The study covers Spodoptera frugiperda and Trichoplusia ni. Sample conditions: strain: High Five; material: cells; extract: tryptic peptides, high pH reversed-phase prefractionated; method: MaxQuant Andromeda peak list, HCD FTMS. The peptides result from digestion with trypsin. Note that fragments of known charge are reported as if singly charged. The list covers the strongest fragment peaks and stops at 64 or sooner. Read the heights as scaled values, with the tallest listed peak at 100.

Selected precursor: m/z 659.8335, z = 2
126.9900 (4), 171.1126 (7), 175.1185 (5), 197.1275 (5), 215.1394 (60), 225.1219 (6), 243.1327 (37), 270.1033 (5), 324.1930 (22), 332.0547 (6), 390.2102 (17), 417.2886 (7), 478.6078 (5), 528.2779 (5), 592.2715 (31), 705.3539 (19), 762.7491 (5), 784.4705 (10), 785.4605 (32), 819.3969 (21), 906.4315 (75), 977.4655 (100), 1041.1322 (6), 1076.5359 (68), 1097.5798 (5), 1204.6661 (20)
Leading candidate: EIVASNLSDSQR
P(correct): 99%
Mods: none; Theoretical neutral mass: 1317.6525 Da; Mass error: -0.0 ppm; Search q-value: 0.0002; From protein: Luciferin 4-monooxygenase-like (LOC113493425, A0A7E5VFZ4); Location: 489-500; Measured neutral mass: 1317.652 Da; Order not shown by the fragments: E1-I2, S8-D9, S10-Q11
Peak annotations: 175.1185 is y1; 390.2102 is y3; 592.2715 is y5; 705.3539 is y6; 819.3969 is y7; 906.4315 is y8; 977.4655 is y9; 1076.5359 is y10; 243.1327 is b2; 225.1219 is b2-H2O; 324.1930 is b3-H2O; 215.1394 is a2; 171.1126 is internal VA